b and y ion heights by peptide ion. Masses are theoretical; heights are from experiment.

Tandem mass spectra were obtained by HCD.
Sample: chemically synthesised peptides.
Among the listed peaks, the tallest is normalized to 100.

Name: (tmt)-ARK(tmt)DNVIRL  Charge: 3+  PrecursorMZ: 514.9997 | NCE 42
132.102;9 "y1"
229.158;9 "b2++"
288.203;20 "y2"
301.207;11 "b1"
401.287;9 "y3"
407.787;9 "b3++"
465.300;100 "b4++"
522.322;30 "b5++"
543.845;9 "y7++"
571.856;33 "b6++"
614.398;89 "y5"
729.425;7 "y6"

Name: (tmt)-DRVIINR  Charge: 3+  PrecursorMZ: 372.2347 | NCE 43
175.119;100 "y1"
251.153;79 "b2++"
258.169;1 "y4++"
289.162;34 "y2"
300.687;22 "b3++"
345.197;43 "b1"
357.229;23 "b4++"
385.753;14 "y6++"
402.246;71 "y3"
413.771;3 "b5++"
501.298;4 "b2"
515.330;45 "y4"
600.367;2 "b3"
614.398;22 "y5"
713.451;3 "b4"

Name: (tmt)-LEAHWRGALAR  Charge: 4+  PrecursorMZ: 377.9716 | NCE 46
175.119;82 "y1"
215.138;1 "y6+++"
246.156;28 "y2"
322.204;8 "y6++"
322.851;2 "y8+++"
340.700;2 "b4++"
341.529;1 "b6+++"
343.254;100 "b1"
359.240;12 "y3"
415.243;18 "y7++"
430.277;7 "y4"
472.297;88 "b2"
483.773;2 "y8++"
487.299;38 "y5"
519.291;2 "y9++"
540.301;1 "b7++"
543.334;22 "b3"
680.393;4 "b4"

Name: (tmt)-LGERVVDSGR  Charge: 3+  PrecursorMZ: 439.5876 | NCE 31
175.119;31 "y1"
232.140;4 "y2"
319.172;100 "y3"
343.213;29 "b4++"
343.254;12 "b1"
392.748;6 "b5++"
394.722;12 "y7++"
400.276;17 "b2"
434.199;33 "y4"
442.282;6 "b6++"

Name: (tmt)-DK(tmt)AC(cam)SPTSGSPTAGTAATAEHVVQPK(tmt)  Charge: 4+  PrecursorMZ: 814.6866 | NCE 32
345.197;3 "b1"
376.276;12 "y1"
467.265;6 "b4++"
468.795;15 "y6++"
473.328;100 "y2"
510.781;12 "b5++"
601.387;24 "y3"
609.831;9 "b7++"
653.347;9 "b8++"
681.858;12 "b9++"
700.456;68 "y4"
725.374;44 "b10++"
769.430;6 "y13++"
799.524;26 "y5"
819.741;53 "b21+++"
824.424;12 "b12++"
852.764;38 "b22+++"
859.943;15 "b13++"
885.786;21 "b23+++"
888.454;9 "b14++"
903.999;9 "y16++"
928.473;18 "b24+++"
936.583;12 "y6"
938.977;12 "b15++"
974.496;12 "b16++"
976.026;6 "y18++"
1010.015;12 "b17++"
1019.542;9 "y19++"
1020.555;9 "b5"
1060.538;9 "b18++"
1065.625;6 "y7"
1096.057;9 "b19++"
1118.592;6 "y21++"
1136.662;3 "y8"
1160.578;44 "b20++"
1449.741;3 "b10"

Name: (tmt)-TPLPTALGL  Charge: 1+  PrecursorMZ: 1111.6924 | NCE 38
189.123;4 "y2"
302.207;3 "y3"
331.218;100 "b1"
373.245;3 "y4"
428.271;8 "b2"
474.292;1 "y5"
541.355;64 "b3"
571.345;17 "y6"
638.407;2 "b4"
684.429;1 "y7"
739.455;14 "b5"
781.482;2 "y8"
810.492;14 "b6"
923.576;4 "b7"
980.598;1 "b8"

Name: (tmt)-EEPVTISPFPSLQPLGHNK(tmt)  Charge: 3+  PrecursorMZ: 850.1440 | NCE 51
314.192;6 "y3++"
342.703;3 "y4++"
359.213;56 "b1"
376.276;22 "y1"
488.255;100 "b2"
490.319;35 "y2"
585.308;36 "b3"
627.378;7 "y3"
684.377;50 "b4"
785.424;30 "b5"
797.483;2 "y5"
894.536;5 "y6"
898.508;4 "b6"
985.540;4 "b7"

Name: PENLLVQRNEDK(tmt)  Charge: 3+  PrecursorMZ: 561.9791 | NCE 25
227.103;31 "b2"
341.146;18 "b3"
376.276;6 "y1"
445.748;7 "y5++"
454.230;13 "b4"
475.775;3 "b8++"
491.303;5 "y2"
509.778;20 "y6++"
532.796;2 "b9++"
559.312;50 "y7++"
567.314;8 "b5"
597.317;4 "b10++"
615.854;60 "y8++"
620.345;2 "y3"
654.831;2 "b11++"
666.382;4 "b6"
672.396;22 "y9++"
729.417;100 "y10++"
734.388;3 "y4"
793.939;40 "y11++"
794.441;32 "b7"

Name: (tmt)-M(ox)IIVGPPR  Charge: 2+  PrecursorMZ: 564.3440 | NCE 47
175.119;100 "y1"
272.172;53 "y2"
369.224;68 "y3"
377.206;55 "b1"
426.246;53 "y4"
490.290;61 "b2"
525.314;55 "y5"
603.374;32 "b3"
702.442;5 "b4"
751.482;50 "y7"
759.464;8 "b5"

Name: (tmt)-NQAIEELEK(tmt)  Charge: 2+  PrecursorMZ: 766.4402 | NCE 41
344.213;70 "b1"
376.276;62 "y1"
472.272;88 "b2"
505.318;31 "y2"
543.309;100 "b3"
618.402;29 "y3"
656.393;40 "b4"
747.445;21 "y4"
785.435;40 "b5"
876.488;24 "y5"
914.478;41 "b6"
989.572;13 "y6"
1027.562;12 "b7"
1060.609;11 "y7"
1156.605;8 "b8"
1188.667;3 "y8"

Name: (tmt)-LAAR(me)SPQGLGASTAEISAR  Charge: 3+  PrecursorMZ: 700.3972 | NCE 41
175.119;100 "y1"
246.156;14 "y2"
328.226;14 "b4++"
333.188;20 "y3"
343.254;32 "b1"
371.742;8 "b5++"
414.291;44 "b2"
420.269;3 "b6++"
446.272;56 "y4"
485.328;40 "b3"
512.809;16 "b8++"
569.351;7 "b9++"
575.315;11 "y5"
597.861;17 "b10++"
633.380;14 "b11++"
646.352;23 "y6"
676.896;13 "b12++"
727.420;16 "b13++"
747.400;18 "y7"
762.938;8 "b14++"
827.460;6 "b15++"
834.432;21 "y8"
905.469;9 "y9"
927.518;3 "b17++"
962.490;34 "y10"
1075.574;6 "y11"
1132.596;13 "y12"
1260.654;4 "y13"
1357.707;9 "y14"
1444.739;4 "y15"